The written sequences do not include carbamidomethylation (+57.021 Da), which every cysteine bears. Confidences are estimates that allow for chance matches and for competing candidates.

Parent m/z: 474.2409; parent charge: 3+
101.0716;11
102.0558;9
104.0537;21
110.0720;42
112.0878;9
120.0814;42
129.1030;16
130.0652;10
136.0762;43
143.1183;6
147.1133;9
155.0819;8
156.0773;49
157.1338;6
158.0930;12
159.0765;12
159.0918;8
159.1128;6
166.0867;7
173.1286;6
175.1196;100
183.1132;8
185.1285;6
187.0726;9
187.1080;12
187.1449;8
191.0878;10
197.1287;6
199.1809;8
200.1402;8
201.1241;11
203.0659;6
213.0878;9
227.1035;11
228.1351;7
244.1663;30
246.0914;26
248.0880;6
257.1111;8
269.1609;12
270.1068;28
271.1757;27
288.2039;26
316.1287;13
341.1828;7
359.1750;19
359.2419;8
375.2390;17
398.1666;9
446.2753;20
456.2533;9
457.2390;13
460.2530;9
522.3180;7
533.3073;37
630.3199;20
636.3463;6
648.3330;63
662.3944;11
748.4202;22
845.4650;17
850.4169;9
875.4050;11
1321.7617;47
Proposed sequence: MNLLDSVDSASLR - 99%
PTMs: none
Calculated monoisotopic mass: 1419.7028 Da
Error: -1.3 ppm
Annotated peaks: y1 (175.1196); y2 (288.2039); y3 (375.2390); y4 (446.2753); y5 (533.3073); y6 (648.3330); b2 (246.0914); b3 (359.1750); y1-NH3 (158.0930); y2-NH3 (271.1757); y6-H2O (630.3199); M immonium (104.0537); R-NH3 immonium (112.0878)

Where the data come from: The sample originates from Streptomyces rimosus subsp. rimosus. Conditions of this sample: material: cells. Proteins were proteolysed with trypsin. Measured on Q Exactive HF. Fragment m/z values are singly charged equivalents where a charge could be assigned, and as recorded otherwise.